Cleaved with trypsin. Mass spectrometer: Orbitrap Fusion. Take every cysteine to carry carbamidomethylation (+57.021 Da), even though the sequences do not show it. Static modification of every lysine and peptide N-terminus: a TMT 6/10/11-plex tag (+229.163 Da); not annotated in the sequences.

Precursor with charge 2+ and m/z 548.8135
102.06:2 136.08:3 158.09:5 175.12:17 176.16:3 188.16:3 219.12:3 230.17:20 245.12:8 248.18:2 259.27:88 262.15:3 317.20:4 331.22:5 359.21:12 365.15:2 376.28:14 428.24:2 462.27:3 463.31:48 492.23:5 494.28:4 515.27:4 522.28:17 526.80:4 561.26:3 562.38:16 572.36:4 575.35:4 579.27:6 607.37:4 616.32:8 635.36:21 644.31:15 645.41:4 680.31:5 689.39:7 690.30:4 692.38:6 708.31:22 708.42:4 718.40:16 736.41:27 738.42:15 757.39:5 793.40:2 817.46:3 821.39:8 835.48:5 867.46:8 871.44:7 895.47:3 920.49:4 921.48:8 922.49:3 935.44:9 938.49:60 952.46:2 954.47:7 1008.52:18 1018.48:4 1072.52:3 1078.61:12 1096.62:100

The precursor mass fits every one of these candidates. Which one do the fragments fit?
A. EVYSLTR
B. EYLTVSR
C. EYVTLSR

Best fit: B

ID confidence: firm, 99%
Fragment annotation: immonium E at 102.06 | immonium Y at 136.08 | y1-NH3 at 158.09 | y1 at 175.12 | tag ion at 230.17 | y2-NH3 at 245.12 | y2 at 262.15 | a1 at 331.22 | b1 at 359.21 | y4 at 462.27 | a2 at 494.28 | b2 at 522.28 | y5 at 575.35 | a3 at 607.37 | b3 at 635.36 | a4 at 708.42 | b4-H2O at 718.40 | b4 at 736.41 | y6 at 738.42 | b5-H2O at 817.46 | b5 at 835.48 | p at 1096.62
Probable second peptide in the scan: DM(ox)SELNM(ox)VSK (3+, m/z 548.62): y1 at 376.28 | y2 at 463.31 | b2 at 492.23 | y3 at 562.38 | b3 at 579.27 | b4 at 708.31 | b5 at 821.39 | b6 at 935.44